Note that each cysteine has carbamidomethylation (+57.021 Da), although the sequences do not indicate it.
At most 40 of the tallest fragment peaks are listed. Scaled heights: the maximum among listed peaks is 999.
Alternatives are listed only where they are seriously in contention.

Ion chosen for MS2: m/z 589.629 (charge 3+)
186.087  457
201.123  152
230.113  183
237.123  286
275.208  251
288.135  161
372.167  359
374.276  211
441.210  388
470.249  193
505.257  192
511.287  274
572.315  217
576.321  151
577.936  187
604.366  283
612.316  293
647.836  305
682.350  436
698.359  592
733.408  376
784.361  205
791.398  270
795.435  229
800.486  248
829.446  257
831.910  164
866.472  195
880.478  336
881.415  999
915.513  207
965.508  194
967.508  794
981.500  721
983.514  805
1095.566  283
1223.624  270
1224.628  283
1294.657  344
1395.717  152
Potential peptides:
  NAWTAGAQSFETEVKK (prob. 99%)
PTMs: none
Elemental formula: C78H119N21O26
Calculated mass: 1765.8635 Da
Intensity explained: 48%
Cleavages seen: 11 of 15
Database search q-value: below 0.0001
Protein match: Phosphoenolpyruvate carboxykinase (ATP) (CTHT_0044390, G0S935)
Residues: 552-567
Order taken from the database: N1-A2, G6-A7, T12-E13
Fragment assignments:
- 275.208: y2
- 374.276: y3
- 604.366: y5
- 733.408: y6
- 880.478: y7
- 967.508: y8
- 1095.566: y9
- 1223.624: y11
- 612.316: y11 2+
- 1294.657: y12
- 647.836: y12 2+
- 1395.717: y13
- 698.359: y13 2+
- 791.398: y14 2+
- 186.087: b2
- 372.167: b3
- 230.113: TAG internal
- 288.135: WT internal
- 1224.628: y11 13C

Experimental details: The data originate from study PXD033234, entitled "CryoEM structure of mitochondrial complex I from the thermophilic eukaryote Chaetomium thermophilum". Material from Thermochaetoides thermophila was analysed. Experimental condition: material: purified mitochondrial complex I. Proteolysis was carried out with trypsin. The measurements used Orbitrap Fusion Lumos as the mass spectrometer and HCD for fragmentation.